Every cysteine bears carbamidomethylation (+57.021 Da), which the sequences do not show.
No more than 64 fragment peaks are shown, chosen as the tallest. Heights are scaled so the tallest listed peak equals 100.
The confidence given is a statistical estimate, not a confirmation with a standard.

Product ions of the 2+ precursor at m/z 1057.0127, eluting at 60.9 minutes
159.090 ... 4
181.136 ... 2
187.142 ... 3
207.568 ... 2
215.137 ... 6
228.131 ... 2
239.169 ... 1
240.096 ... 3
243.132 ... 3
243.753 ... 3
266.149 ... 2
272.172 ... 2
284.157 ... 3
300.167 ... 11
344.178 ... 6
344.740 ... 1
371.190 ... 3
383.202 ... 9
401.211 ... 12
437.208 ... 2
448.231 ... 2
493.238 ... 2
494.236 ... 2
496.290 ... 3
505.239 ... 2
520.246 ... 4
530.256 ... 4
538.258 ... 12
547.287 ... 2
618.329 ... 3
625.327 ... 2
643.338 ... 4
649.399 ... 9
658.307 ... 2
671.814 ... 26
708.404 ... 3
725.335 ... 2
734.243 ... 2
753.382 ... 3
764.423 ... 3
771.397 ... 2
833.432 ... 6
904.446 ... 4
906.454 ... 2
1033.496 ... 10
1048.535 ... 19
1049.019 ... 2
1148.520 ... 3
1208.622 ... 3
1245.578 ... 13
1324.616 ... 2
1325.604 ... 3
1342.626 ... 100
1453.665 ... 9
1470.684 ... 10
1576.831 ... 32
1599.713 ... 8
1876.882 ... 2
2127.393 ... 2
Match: IWTLEQPPDEAGSAAVCLR, probability 0.99
Modified residues: only the fixed ones
Calculated mass: 2112.0310 Da
Matched intensity: 69%
Backbone bonds with an ion: 13 of 18
Protein: Fascin (FSCN1, Q16658)
Position in protein: 45-63
Neutral mass: 2112.011 Da
Order not fixed by the main ion series: I1-W2, G12-A14, C17-R19
Peak annotations:
159.090	Imm-W
187.142	int TL-CO
215.137	int TL
243.132	int LE
272.172	a_2
300.167	b_2
344.178	int TLE
371.190	int LEQ
383.202	b_3-H2O
401.211	b_3
448.231	y_3
496.290	b_4-H2O
530.256	int WTLE
547.287	y_4
618.329	y_5
625.327	b_5-H2O
643.338	b_5
671.814	y_13^2
753.382	b_6-H2O
771.397	b_6
833.432	y_8
904.446	y_9
1033.496	y_10
1148.520	y_11
1245.578	y_12
1324.616	y_13-H2O
1325.604	y_13-NH3
1342.626	y_13
1453.665	y_14-NH3
1470.684	y_14
1599.713	y_15

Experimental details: The sample analysed here came from Homo sapiens. Experimental condition: strain: HCA2-hTert; material: primary fibroblasts; genotype: wild type; treatment: heavy SILAC labeling (13C6 Arg, 13C6 Lys); time: 4 days of labeling; medium: SILAC MEM with 15% dialyzed FBS; setting: confluent quiescent culture; fraction: 5. The experiment used HCD for fragmentation.